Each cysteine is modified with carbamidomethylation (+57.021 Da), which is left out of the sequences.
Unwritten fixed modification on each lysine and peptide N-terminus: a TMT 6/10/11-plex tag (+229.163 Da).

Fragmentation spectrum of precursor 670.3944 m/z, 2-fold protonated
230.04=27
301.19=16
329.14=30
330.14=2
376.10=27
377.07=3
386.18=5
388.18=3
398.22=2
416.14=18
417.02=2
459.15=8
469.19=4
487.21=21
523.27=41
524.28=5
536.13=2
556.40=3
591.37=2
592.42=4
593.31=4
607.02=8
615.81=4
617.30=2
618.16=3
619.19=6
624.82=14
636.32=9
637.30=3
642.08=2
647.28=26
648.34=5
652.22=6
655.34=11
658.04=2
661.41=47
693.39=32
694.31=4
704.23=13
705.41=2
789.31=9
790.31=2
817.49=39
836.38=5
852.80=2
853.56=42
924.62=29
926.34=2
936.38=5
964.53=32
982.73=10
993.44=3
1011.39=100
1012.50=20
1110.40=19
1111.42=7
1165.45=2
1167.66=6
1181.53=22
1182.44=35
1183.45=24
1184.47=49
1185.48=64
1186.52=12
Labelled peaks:
376.10,y1 +K
523.27,y2 +F
636.32,y3 +L
693.39,y4 +G
853.56,y5 +C
924.62,y6 +A
1011.39,y7 +S
329.14,b1 +V
416.14,b2 +S
487.21,b3 +A
647.28,b4 +C
704.23,b5 +G
817.49,b6 +L
964.53,b7 +F
836.38,y5-NH3
993.44,y7-H2O
398.22,b2-H2O
469.19,b3-H2O
301.19,a1
388.18,a2
459.15,a3
789.31,a6
936.38,a7
661.41,p-H2O²⁺
377.07,y1 iso1
417.02,b2 iso1
524.28,y2 iso1
637.30,y3 iso1
648.34,b4 iso1
694.31,y4 iso1
705.41,b5 iso1
1012.50,y7 iso1
Peptide call: VSACGLFK
Assignment confidence: confident
Other candidates: -
Mods: only the fixed ones | Elemental formula: C55[13C]8H104N12[15N]2O15S | Monoisotopic mass: 1338.7735 Da | Precursor error: +0.5 ppm | Bonds covered: 7 of 7 | Source protein: Protein phosphatase PP2A regulatory subunit A (TPD3, P31383) | Position in protein: 172-179

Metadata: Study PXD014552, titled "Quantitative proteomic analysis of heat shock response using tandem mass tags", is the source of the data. Biological source: Saccharomyces cerevisiae. Fragment tolerance: 0.5 m/z.